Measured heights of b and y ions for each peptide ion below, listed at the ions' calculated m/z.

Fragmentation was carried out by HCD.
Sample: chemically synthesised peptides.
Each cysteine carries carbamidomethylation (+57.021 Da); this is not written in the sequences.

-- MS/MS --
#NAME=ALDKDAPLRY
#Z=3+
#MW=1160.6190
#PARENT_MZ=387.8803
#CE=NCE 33
# m/z (Th)  Intensity  Annotation
182.081  1  y1
185.128  10  b2
274.663  26  y4++
300.155  2  b3
338.182  16  y2
428.250  3  b4
431.743  14  y7++
451.266  54  y3
489.256  11  y8++
543.277  20  b5
545.798  3  y9++
548.319  100  y4
614.314  9  b6
619.356  81  y5
734.383  83  y6
862.478  6  y7
977.505  5  y8

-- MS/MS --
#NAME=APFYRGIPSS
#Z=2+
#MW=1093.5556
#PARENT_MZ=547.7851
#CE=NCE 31
# m/z (Th)  Intensity  Annotation
106.050  7  y1
169.097  20  b2
193.082  6  y2
290.135  100  y3
316.166  3  b3
403.219  10  y4
451.748  8  b8++
460.240  5  y5
495.264  5  b9++
512.267  43  y9++
616.341  4  y6
635.330  3  b5
692.352  6  b6
779.405  18  y7
805.436  72  b7
926.473  37  y8
989.520  4  b9
1023.526  6  y9

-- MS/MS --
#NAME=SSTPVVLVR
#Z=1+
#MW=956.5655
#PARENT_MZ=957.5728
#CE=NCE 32
# m/z (Th)  Intensity  Annotation
175.119  100  y1
274.187  15  y2
472.240  40  b5
486.340  14  y4
571.309  34  b6
682.461  23  y6
684.393  24  b7

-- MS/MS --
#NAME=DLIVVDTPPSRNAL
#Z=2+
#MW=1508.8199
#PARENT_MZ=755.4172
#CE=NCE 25
# m/z (Th)  Intensity  Annotation
229.118  40  b2
342.202  92  b3
377.714  4  y7++
441.271  64  b4
473.283  4  y4
540.339  18  b5
584.820  4  y11++
655.366  5  b6
657.368  11  y6
754.421  89  y7
756.414  100  b7
855.468  29  y8
970.495  51  y9
1069.564  49  y10
1168.632  22  y11

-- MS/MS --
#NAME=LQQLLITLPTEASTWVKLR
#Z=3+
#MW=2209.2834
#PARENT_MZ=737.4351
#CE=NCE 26
# m/z (Th)  Intensity  Annotation
175.119  3  y1
242.150  100  b2
288.203  3  y2
370.208  55  b3
416.298  4  y3
480.785  1  y8++
483.293  32  b4
515.366  3  y4
595.830  1  y10++
596.377  24  b5
644.356  85  y11++
700.898  35  y12++
709.461  9  b6
751.422  81  y13++
802.493  3  y6
807.964  99  y14++
810.508  4  b7
864.506  83  y15++
889.525  7  y7
921.048  47  y16++
923.592  2  b8
960.562  7  y8
985.078  95  y17++
1089.605  4  y9
1190.653  3  y10
1287.706  59  y11
1400.790  5  y12
1501.837  7  y13
1614.921  2  y14

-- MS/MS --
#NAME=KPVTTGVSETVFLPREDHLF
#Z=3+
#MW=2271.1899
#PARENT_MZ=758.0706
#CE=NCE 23
# m/z (Th)  Intensity  Annotation
997.521  100  b18++

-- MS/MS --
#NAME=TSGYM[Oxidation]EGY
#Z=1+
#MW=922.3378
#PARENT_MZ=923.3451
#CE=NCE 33
# m/z (Th)  Intensity  Annotation
182.081  21  y1
189.087  29  b2
239.103  20  y2
246.108  54  b3
409.172  91  b4
515.181  100  y4
556.207  49  b5
685.250  25  b6
742.271  8  b7

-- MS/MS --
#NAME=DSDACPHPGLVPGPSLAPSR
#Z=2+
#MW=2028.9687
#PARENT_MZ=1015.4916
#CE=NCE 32
# m/z (Th)  Intensity  Annotation
175.119  4  y1
203.066  2  b2
318.093  11  b3
359.204  10  y3
389.130  17  b4
430.241  7  y4
543.325  2  y5
549.161  9  b5
624.359  9  y13++
646.214  2  b6
692.888  4  y14++
727.410  4  y7
741.415  18  y15++
783.273  46  b7
784.431  5  y8
821.430  4  y16++
856.949  15  y17++
881.484  90  y9
937.347  2  b9
957.978  10  y19++
980.552  15  y10
1050.431  13  b10
1093.636  2  y11
1149.499  26  b11
1247.711  100  y13
1384.770  6  y14
1481.822  9  y15

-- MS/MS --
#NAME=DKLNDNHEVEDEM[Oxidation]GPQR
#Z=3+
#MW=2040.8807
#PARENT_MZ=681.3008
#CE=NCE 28
# m/z (Th)  Intensity  Annotation
175.119  10  y1
244.129  28  b2
302.647  3  y5++
357.213  15  b3
400.230  9  y3
419.196  20  b7++
424.682  2  y7++
457.252  29  y4
471.256  4  b4
483.717  84  b8++
489.203  3  y8++
533.252  40  b9++
538.737  3  y9++
586.283  19  b5
597.773  30  b10++
603.259  2  y10++
604.287  17  y5
655.286  30  b11++
671.788  12  y11++
700.326  4  b6
719.808  19  b12++
728.810  33  y12++
733.330  22  y6
786.323  13  y13++
793.325  11  b13++
821.836  4  b14++
837.385  10  b7
843.345  61  y14++
848.357  30  y7
899.887  100  y15++
934.392  4  b16++
966.428  6  b8
977.399  45  y8
1065.496  2  b9
1076.468  33  y9
1194.539  3  b10
1205.510  10  y10

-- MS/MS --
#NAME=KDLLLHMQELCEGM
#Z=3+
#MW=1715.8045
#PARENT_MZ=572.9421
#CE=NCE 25
# m/z (Th)  Intensity  Annotation
150.058  84  y1
207.080  79  y2
244.129  3  b2
336.122  9  y3
357.213  2  b3
470.297  4  b4
490.273  4  b8++
496.153  6  y4
554.795  29  b9++
583.381  8  b5
611.337  68  b10++
691.352  91  b11++
720.440  5  b6
755.873  85  b12++
784.384  100  b13++
851.481  3  b7
979.539  3  b8
1108.582  3  b9
1221.666  6  b10

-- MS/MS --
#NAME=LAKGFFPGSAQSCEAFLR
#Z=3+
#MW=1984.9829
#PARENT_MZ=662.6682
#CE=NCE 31
# m/z (Th)  Intensity  Annotation
175.119  19  y1
185.128  7  b2
288.203  11  y2
370.245  2  b4
381.221  1  b7++
398.195  4  y6++
409.732  2  b8++
435.271  19  y3
441.711  2  y7++
453.248  7  b9++
506.309  36  y4
517.313  10  b5
596.311  1  b12++
635.351  37  y5
661.812  22  y12++
664.382  47  b6
735.346  3  y13++
761.434  1  b7
795.382  47  y6
818.456  10  b8
882.414  100  y7
905.488  10  b9
976.525  10  b10
1010.472  36  y8
1081.510  8  y9
1104.584  2  b11
1168.542  2  y10
1225.563  8  y11